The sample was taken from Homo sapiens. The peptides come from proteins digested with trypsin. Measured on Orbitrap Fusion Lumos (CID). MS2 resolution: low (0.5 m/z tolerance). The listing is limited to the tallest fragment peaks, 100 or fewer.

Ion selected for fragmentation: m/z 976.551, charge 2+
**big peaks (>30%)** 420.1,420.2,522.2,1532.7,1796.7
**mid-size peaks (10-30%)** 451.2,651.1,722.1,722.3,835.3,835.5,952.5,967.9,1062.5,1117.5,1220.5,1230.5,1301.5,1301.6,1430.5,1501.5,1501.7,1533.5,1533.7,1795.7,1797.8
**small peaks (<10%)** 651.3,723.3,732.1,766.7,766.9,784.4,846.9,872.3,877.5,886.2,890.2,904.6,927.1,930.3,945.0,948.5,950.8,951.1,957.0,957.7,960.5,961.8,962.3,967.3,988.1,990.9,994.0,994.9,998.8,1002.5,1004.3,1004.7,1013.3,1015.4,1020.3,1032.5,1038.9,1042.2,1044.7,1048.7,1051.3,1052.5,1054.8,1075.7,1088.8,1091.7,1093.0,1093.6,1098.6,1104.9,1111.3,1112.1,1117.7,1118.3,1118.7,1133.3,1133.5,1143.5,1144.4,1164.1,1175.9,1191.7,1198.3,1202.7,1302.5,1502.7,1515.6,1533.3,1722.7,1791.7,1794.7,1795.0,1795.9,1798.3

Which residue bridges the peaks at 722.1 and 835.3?
The residue mass of leucine or isoleucine (L/I) is 113.1, which matches the gap of 113.2.

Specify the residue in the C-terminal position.
K (lysine).

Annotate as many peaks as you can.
[(1532.7, "y12"), (420.2, "b1"), (522.2, "y2"), (1230.5, "b9"), (1301.5, "b10"), (1430.5, "b11"), (1117.5, "b8"), (722.1, "y4"), (835.3, "y5"), (651.1, "y3"), (451.2, "y1"), (1501.7, "b12"), (1062.5, "y7"), (1220.5, "y9"), (732.1, "b4"), (890.2, "b6"), (948.5, "y6"), (1004.3, "b7"), (1502.7, "b12 M+1"), (872.3, "b6-H2O"), (766.9, "y12(2+)"), (1515.6, "y12-NH3"), (1133.5, "y8")]

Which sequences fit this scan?
* [TMTpro]-DPSQSANLLAEAK[TMTpro], 99%

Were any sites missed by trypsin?
It has none.

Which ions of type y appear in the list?
y1, y2, y3, y4, y5, y6, y7, y8, y9 and y12.